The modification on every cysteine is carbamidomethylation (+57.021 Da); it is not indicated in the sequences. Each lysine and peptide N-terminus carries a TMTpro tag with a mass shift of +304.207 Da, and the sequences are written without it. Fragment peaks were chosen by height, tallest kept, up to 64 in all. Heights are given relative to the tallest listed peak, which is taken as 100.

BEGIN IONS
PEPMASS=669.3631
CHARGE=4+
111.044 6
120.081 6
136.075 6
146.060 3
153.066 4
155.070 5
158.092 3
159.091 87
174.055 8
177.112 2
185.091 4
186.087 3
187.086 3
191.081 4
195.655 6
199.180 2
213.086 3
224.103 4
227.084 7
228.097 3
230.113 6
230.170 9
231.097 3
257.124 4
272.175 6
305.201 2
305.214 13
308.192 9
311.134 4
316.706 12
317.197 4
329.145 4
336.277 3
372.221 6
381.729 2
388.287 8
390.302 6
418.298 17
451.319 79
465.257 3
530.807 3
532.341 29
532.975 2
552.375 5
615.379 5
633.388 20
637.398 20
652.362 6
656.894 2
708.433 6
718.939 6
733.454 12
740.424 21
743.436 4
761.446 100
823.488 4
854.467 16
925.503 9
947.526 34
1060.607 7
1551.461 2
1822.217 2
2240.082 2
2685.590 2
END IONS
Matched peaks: {"451.319": "y1", "740.424": "y3", "854.467": "y4", "925.503": "y5", "418.298": "b1", "532.341": "b2", "633.388": "b3", "761.446": "b4", "947.526": "b5", "1060.607": "b6", "652.362": "y2-NH3", "615.379": "b3-H2O", "743.436": "b4-H2O", "390.302": "a1", "733.454": "a4", "158.092": "internal AN-CO", "186.087": "internal AN", "213.086": "internal TE-H2O", "230.113": "internal TQ", "231.097": "internal TE", "257.124": "internal ANA", "159.091": "immonium W", "305.214": "cleaved tag"}
Peptide: INTQWLLTSGTTEANAW(diox)K
Chance of being right: 25%
Next best: none of these (75%)

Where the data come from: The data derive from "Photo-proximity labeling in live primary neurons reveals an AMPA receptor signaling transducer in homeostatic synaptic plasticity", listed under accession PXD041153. Sample source (organism): Rattus norvegicus. Sample details: material: primary neurons. Proteins were subjected to digestion with trypsin. Data acquired on Orbitrap Exploris 480. Fragment peaks have been charge-reduced to 1+ wherever their charge could be determined.